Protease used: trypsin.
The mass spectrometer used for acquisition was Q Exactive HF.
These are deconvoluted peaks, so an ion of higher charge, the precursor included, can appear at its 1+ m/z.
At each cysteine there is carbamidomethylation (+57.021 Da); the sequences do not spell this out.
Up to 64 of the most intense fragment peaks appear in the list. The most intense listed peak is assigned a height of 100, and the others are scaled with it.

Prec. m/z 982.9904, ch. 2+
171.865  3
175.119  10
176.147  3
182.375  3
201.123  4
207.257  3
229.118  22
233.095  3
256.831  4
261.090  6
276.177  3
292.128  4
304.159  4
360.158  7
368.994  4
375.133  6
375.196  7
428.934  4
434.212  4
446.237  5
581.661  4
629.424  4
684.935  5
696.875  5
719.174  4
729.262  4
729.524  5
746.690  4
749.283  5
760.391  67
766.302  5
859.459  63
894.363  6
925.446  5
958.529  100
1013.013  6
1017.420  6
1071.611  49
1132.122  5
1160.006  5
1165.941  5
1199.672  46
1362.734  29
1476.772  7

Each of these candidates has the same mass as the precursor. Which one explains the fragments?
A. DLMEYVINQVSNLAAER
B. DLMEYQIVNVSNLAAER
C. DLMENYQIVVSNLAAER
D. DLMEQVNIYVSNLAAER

Pick C, DLMENYQIVVSNLAAER. Matched b and y ions by option: 9 for A, 9 for B, 15 for C and 9 for D.

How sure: 99%
Matched peaks:
175.119 y1
201.123 a2
229.118 b2
233.095 ME-CO internal
261.090 ME internal
292.128 YQ internal
304.159 y2
360.158 b3
375.133 MEN internal
375.196 y3
446.237 y4
749.283 b6-NH3
760.391 y7
766.302 b6
859.459 y8
894.363 b7
958.529 y9
1071.611 y10
1199.672 y11
1362.734 y12
1476.772 y13